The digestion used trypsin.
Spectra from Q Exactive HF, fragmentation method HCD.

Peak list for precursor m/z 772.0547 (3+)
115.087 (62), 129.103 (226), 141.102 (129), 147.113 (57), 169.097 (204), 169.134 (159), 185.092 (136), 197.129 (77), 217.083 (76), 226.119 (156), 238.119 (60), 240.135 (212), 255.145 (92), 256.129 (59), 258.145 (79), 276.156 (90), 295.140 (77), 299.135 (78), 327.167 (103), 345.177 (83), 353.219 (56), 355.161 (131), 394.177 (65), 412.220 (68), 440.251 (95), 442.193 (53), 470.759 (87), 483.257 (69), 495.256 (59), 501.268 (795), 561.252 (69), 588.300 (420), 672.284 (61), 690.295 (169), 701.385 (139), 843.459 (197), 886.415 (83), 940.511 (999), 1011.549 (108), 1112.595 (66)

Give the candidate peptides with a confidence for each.
TDKTDEPVSGATTAPAALSPQEK (very high, 99%)

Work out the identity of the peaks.
129.103  y1-H2O+
141.102  int AP-CO
147.113  y1+
169.097  int AP
169.134  int PV-CO
185.092  int SP
197.129  int PV
217.083  b2+
226.119  int PQ
240.135  int APA
258.145  y2-H2O+
276.156  y2+
327.167  b3-H2O+
345.177  b3+
353.219  int PAAL
355.161  int PQE
394.177  b7++
412.220  int PVSGA
440.251  int PAALS
442.193  int SPQE
470.759  y9++
483.257  y4-H2O+
501.268  y4+
561.252  b5+
588.300  y5+
672.284  b6-H2O+
690.295  b6+
701.385  y6+
843.459  y8+
886.415  b8+
940.511  y9+
1011.549  y10+
1112.595  y11+

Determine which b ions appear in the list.
b2, b3, b5, b6, b7 and b8.

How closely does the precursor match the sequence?
The error is +3.7 ppm, given a calculated m/z of 772.0518.